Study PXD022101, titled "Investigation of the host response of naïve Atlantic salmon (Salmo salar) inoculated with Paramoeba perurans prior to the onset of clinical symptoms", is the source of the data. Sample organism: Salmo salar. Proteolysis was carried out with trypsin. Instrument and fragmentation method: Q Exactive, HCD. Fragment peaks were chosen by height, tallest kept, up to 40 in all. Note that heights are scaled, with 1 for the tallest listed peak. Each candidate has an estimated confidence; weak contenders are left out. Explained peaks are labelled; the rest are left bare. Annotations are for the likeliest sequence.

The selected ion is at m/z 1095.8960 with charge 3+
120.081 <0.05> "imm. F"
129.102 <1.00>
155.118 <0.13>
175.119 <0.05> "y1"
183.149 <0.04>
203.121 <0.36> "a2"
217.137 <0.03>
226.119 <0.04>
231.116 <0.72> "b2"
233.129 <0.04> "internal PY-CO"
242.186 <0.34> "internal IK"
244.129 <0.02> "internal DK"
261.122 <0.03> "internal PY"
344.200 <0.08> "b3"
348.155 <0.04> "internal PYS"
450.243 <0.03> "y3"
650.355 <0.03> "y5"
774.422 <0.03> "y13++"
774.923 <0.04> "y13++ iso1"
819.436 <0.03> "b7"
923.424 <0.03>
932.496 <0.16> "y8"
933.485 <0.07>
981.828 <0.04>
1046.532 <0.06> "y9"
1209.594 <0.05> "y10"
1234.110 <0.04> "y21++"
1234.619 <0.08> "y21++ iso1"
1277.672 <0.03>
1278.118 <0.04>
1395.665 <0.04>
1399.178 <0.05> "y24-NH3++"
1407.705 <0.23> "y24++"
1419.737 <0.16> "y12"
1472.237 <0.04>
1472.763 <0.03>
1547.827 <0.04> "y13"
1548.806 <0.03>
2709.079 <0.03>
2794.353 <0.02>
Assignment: VMIKPYSPMTFVQTDKPIYNPGQTVQFR
P(correct): 90%
Mods: none
Molecular formula: C151H233N37O41S2
Matched intensity: 63%
Backbone bonds with an ion: 12 of 27
From protein: Alpha-2-macroglobulin isoform X1 (LOC106612536, A0ABM3FAW8)
Position in protein: 118-145
Measured neutral mass: 3284.666 Da